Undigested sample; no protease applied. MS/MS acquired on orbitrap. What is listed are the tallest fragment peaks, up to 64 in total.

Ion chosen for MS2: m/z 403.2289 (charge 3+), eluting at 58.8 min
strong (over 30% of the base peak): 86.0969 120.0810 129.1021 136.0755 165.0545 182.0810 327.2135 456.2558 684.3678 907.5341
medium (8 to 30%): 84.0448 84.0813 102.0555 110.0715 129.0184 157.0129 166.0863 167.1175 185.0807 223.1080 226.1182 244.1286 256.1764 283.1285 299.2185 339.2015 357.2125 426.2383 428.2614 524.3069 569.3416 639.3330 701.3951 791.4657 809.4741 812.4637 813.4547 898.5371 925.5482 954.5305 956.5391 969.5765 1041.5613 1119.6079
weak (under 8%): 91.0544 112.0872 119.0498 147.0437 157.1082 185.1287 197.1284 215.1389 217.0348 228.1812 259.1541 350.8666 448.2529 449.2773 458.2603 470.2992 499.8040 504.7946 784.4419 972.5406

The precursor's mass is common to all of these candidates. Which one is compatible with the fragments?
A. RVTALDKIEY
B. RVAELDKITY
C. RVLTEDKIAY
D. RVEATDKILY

The peptide is RVAELDKITY (B). b and y ions matched in the spectrum: 4 for A, 11 for B, 3 for C and 3 for D.

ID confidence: 99%
Fragment assignments: {"84.04": "E-H2O immonium", "84.08": "K-NH3 immonium", "86.10": "L/I immonium", "102.06": "E immonium", "112.09": "R-NH3 immonium", "120.08": "b2-NH3++", "136.08": "Y immonium", "182.08": "y1", "197.13": "internal IT-H2O", "215.14": "internal IT", "228.18": "a2", "244.13": "internal DK", "256.18": "b2", "283.13": "y2", "299.22": "a3", "327.21": "b3", "357.21": "internal LDK", "428.26": "a4", "456.26": "b4", "458.26": "internal DKIT", "470.30": "internal LDKI", "504.79": "b9-H2O++", "524.31": "y4", "569.34": "b5", "639.33": "y5", "684.37": "b6", "812.46": "b7", "907.53": "b8-H2O", "925.55": "b8"}